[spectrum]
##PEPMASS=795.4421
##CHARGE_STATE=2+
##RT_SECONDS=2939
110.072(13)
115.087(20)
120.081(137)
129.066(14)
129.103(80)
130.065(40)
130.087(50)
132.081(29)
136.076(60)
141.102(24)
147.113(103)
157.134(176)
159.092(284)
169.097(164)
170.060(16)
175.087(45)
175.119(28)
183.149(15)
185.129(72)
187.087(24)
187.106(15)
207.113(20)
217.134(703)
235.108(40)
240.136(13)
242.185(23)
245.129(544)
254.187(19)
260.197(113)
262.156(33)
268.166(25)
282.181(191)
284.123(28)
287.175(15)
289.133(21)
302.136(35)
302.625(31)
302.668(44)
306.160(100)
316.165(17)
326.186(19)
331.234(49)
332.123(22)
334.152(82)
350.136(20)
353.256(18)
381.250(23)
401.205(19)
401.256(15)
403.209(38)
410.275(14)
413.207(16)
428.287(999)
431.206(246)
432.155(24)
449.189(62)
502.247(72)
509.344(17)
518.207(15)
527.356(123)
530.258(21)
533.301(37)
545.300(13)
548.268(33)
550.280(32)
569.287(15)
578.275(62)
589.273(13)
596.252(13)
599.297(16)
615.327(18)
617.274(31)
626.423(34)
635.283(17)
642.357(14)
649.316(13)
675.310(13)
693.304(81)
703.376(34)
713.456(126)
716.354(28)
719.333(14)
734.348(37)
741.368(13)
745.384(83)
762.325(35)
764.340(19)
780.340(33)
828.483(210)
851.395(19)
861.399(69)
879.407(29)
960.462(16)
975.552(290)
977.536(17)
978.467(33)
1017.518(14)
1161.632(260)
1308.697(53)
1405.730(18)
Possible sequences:
1. ALPFWFDSVVPAIK (almost certain)
Formula: C80H116N16O18 | Bond coverage: 12 of 13 | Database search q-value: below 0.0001 | Source protein: phosphoglycerate mutase (2,3-diphosphoglycerate-dependent) (EmuJ_000799500, A0A068YDW9) | Residues: 162-175 | Protein's organism: Echinococcus multilocularis | Order taken from the database: A1-L2
Identified fragments: {"y1": 147.113, "y2": 260.197, "y3": 331.234, "y4": 428.287, "y5": 527.356, "y6": 626.423, "y7": 713.456, "y8": 828.483, "y9": 975.552, "y10": 1161.632, "y11": 1308.697, "y12^2+": 703.376, "b2": 185.129, "b3": 282.181, "b5": 615.327, "y1-18": 129.103, "y1-17": 130.087, "y2-18": 242.185, "y4-18": 410.275, "a2": 157.134, "a3": 254.187, "internal PA-28": 141.102, "internal PA": 169.097, "internal SV": 187.106, "internal PF-28": 217.134, "internal PF": 245.129, "internal VPA": 268.166, "internal DSV-18": 284.123, "internal DSV": 302.136, "internal FW-28": 306.160, "internal FDS-18": 332.123, "internal FW": 334.152, "internal FDS": 350.136, "internal VPAI": 381.250, "internal DSVV": 401.205, "internal PFW": 431.206, "internal PFWF": 578.275, "internal FWFD": 596.252, "internal PFWFD": 693.304, "internal PFWFDS": 780.340, "imm(F)": 120.081, "imm(W)": 159.092}

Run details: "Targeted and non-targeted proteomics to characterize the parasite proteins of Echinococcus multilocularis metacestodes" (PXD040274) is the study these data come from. The sample was taken from Echinococcus multilocularis. Recorded for this sample: material: metacestode vesicle tissue; method: nanoLC C18, Q Exactive, data-dependent label-free. Enzymatic digestion was performed using trypsin. Acquired with HCD fragmentation.